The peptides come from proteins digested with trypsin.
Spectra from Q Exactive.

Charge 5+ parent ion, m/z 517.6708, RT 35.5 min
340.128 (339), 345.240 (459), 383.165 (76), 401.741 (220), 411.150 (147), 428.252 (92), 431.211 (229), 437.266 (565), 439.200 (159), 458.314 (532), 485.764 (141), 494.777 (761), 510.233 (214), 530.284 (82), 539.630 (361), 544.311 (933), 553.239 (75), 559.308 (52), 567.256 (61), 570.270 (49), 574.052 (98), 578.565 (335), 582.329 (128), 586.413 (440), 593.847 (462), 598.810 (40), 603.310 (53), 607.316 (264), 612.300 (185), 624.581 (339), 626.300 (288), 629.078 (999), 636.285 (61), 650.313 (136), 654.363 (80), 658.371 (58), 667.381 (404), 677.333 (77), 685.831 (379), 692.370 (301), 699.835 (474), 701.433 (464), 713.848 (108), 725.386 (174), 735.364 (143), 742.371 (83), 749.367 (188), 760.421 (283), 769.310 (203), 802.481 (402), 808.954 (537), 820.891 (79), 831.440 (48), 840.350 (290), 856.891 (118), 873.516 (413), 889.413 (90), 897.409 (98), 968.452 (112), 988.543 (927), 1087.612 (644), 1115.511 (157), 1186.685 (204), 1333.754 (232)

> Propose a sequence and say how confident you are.
ASDHVNTDKPWFVVDATDKILGR (99%)

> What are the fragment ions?
340.128 internal SDH, 401.741 y7++, 428.252 y8-H2O++, 431.211 internal PWF, 437.266 y8++, 458.314 y4+, 485.764 y9-H2O++, 494.777 y9++, 510.233 b5+, 539.630 y14+++, 544.311 y10++, 559.308 internal KPWF, 582.329 y15+++, 586.413 y5+, 593.847 y11++, 626.300 b11++, 654.363 y17+++, 658.371 y12-H2O++, 667.381 y12++, 692.370 y18+++, 699.835 b12++, 701.433 y6+, 725.386 y19+++, 749.367 b13++, 760.421 y13++, 802.481 y7+, 808.954 y14++, 840.350 b8+, 873.516 y8+, 968.452 b9+, 988.543 y9+, 1087.612 y10+, 1186.685 y11+, 1333.754 y12+